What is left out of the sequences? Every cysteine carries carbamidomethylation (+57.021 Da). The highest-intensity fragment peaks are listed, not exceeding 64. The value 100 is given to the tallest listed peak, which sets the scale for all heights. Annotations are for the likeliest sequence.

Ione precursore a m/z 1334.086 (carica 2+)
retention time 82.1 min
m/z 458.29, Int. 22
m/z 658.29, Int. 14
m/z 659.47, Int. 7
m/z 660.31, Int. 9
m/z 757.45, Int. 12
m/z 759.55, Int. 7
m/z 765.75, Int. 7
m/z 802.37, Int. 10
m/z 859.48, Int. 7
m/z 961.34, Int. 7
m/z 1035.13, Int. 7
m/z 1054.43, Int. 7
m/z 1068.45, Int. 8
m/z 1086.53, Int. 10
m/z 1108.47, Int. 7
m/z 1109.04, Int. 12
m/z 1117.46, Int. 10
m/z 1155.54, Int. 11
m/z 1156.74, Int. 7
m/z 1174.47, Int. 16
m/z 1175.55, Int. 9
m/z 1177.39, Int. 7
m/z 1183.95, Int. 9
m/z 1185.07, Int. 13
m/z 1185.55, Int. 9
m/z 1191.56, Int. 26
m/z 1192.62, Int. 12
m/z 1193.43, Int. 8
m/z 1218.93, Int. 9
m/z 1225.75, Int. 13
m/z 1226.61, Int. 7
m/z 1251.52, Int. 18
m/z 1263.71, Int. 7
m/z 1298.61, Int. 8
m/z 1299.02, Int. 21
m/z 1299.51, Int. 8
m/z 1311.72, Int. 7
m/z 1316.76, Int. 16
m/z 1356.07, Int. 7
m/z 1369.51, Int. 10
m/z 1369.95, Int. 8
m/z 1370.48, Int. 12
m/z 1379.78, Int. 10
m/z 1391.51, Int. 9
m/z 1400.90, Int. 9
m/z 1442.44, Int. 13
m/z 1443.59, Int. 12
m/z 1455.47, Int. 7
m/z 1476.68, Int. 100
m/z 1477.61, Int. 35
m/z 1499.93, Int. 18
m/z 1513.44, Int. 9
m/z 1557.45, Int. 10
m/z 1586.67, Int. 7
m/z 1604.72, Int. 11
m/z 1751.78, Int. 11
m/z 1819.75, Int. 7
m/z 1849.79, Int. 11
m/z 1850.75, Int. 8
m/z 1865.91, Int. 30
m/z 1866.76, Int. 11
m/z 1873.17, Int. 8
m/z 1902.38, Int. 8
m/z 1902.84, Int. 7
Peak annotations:
658.29,y(6)-17
659.47,y(6)-17 M+1
802.37,b(8)
1108.47,y(22)-18(2+)
1117.46,y(22)(2+)
1174.47,b(11)-17
1175.55,b(11)-17 M+1
1191.56,b(11)
1192.62,b(11) M+1
1225.75,y(24)(2+)
1251.52,y(12)
1379.78,y(14)
1476.68,y(15)
1477.61,y(15) M+1
1586.67,y(16)-18
1604.72,y(16)
1751.78,y(17)
1865.91,y(18)
1866.76,y(18) M+1
First choice: GCTDPSAINFQPGATADDSSCVAAVR
Assignment confidence: strong, 90%
Modifications: only the fixed ones
Formula: C108H171N33O42S2
Matched intensity: 45%
Bond coverage: 8 of 25
Order taken from the database: G1-C2, T3-D4, P5-I8, G13-A14, T15-R26

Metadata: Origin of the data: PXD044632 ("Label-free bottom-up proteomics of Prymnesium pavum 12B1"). The sample was sourced from Prymnesium parvum. Sample conditions: strain: 12B1; material: lyophilized cell pellet; extract: tryptic peptides (urea/SDS lysate). Protease: trypsin. Peptides were fragmented with CID and the spectra were recorded on Orbitrap Fusion. The fragment scans are low resolution (about ±0.5 m/z).